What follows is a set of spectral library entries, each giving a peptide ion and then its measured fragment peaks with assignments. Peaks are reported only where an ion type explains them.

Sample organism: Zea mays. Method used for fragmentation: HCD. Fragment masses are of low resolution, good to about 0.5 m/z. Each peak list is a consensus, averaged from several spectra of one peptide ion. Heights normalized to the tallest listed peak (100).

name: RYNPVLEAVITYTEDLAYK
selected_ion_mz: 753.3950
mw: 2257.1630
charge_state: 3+
MZ: [147.16,310.24,315.76,372.37,381.35,434.33,436.81,472.53,494.37,609.41,630.45,631.43,738.46,743.56,744.51,839.55,840.55,872.62,873.60,915.60,943.61,944.59,1002.57,1003.59,1042.65,1043.65,1103.64,1104.61,1155.75,1216.71,1217.68]
RelativeIntensity: [12,21,19,18,17,25,29,30,19,16,46,15,15,32,12,41,14,69,24,16,100,42,41,20,80,38,55,26,15,25,14]
assignment: ["y1","y2","b5²⁺","b6²⁺","y3","b3","b7²⁺","b8²⁺","y4","y5","b5","b5 M+1","y6","b6","b6 M+1","y7","y7 M+1","b7","b7 M+1","a8","b8","b8 M+1","y8","y8 M+1","b9","b9 M+1","y9","y9 M+1","b10","y10","y10 M+1"]
Certainty: near certain, 99%

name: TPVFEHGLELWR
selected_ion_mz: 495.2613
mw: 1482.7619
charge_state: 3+
MZ: [171.14,175.16,344.23,361.27,455.86,461.74,474.35,511.46,520.48,593.99,603.42,643.55,692.06,716.51,768.50,773.56,774.57,910.60,1039.61,1186.73]
RelativeIntensity: [26,38,20,14,86,34,29,15,13,64,40,55,17,25,17,100,24,40,20,13]
assignment: ["a2","y1","y2-NH3","y2","y7²⁺","y11³⁺","y3","y8-H2O²⁺","y8²⁺","y9²⁺","y4","y10²⁺","y11²⁺","y5","b7","y6","y6 M+1","y7","y8","y9"]
Certainty: near certain, 99%

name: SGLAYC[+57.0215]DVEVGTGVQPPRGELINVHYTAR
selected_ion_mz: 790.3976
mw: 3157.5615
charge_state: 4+
MZ: [229.20,258.19,324.27,347.29,464.34,510.35,647.42,670.38,722.45,763.62,812.26,860.58,876.26,954.34,1004.85,1033.38,1082.88,1147.39,1196.96,1254.44]
RelativeIntensity: [5,22,8,5,5,10,8,4,7,4,51,6,24,29,18,100,42,35,10,12]
assignment: ["y2-NH3","b3","y5²⁺","y3","a5","y4","y5","y18³⁺","y20³⁺","y13²⁺","y14²⁺","y7","y15²⁺","y17²⁺","y18²⁺","y19²⁺","y20²⁺","y21²⁺","y22²⁺","y23²⁺"]
Certainty: near certain, 99%

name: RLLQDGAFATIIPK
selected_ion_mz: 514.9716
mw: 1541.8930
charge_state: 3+
MZ: [135.85,147.10,226.20,244.20,270.27,286.31,357.26,383.37,470.34,511.43,528.40,571.46,626.47,642.51,643.49,683.51,684.49,736.51,754.51,755.48,789.54,901.60]
RelativeIntensity: [9,13,15,100,10,8,17,31,11,17,11,29,23,32,8,73,16,12,97,22,19,18]
assignment: ["b2²⁺","y1","y2-H2O","y2","b2","y5²⁺","y3","b3","y4","b4","b10-H2O²⁺","y5","b5","y6","y6 M+1","b6","b6 M+1","b7-H2O","b7","b7 M+1","y7","b8"]
Certainty: near certain, 99%